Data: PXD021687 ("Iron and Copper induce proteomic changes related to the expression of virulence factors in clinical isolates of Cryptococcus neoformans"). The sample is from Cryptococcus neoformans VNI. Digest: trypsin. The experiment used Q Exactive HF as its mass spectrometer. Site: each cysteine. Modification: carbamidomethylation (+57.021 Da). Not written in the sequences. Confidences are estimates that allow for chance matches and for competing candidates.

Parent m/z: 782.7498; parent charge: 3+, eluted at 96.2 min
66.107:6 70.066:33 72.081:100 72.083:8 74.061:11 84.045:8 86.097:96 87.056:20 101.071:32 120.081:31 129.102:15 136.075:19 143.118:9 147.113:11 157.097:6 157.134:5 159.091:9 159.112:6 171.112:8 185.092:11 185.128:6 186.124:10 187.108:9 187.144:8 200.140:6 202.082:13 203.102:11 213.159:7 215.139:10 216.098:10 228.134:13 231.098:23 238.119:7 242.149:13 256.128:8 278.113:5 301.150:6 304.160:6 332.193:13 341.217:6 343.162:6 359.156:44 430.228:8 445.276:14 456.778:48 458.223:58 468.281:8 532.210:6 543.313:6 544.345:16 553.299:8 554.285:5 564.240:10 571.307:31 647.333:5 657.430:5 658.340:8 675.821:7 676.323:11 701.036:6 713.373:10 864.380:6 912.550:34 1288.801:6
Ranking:
#1 TEQVISQYNASNVPSALVLNAK (confident, 99%)
Mods: none; Theoretical neutral mass: 2345.2227 Da; Mass error: +2.1 ppm; Share of listed intensity explained: 80%; Bonds covered: 11 of 21; Precursor neutral mass: 2345.228 Da; Order taken from the database: T1-E2, Q7-V13, P14-A16, N20-A21
Assigned peaks:
70.066: imm. P
72.081: imm. V
74.061: y1(2+)
84.045: imm. E-H2O
86.097: imm. L/I
87.056: imm. N
101.071: imm. Q
129.102: y1-H2O
136.075: imm. Y
147.113: y1
157.097: int PS-CO
157.134: int AL-CO
185.092: int PS
185.128: int AL
200.140: y2-H2O
202.082: int SN
203.102: a2
213.159: int VI
216.098: int SQ
228.134: int QV
231.098: b2
238.119: int PSA-H2O
256.128: int PSA
278.113: int YN
301.150: int SNV
332.193: y3
341.217: int QVI
359.156: b3
430.228: a4
445.276: y4
456.778: y9(2+)
458.223: b4
468.281: int PSALV
543.313: a5
544.345: y5
553.299: b5-H2O
554.285: b5-NH3
571.307: b5
657.430: y6
658.340: b6
912.550: y9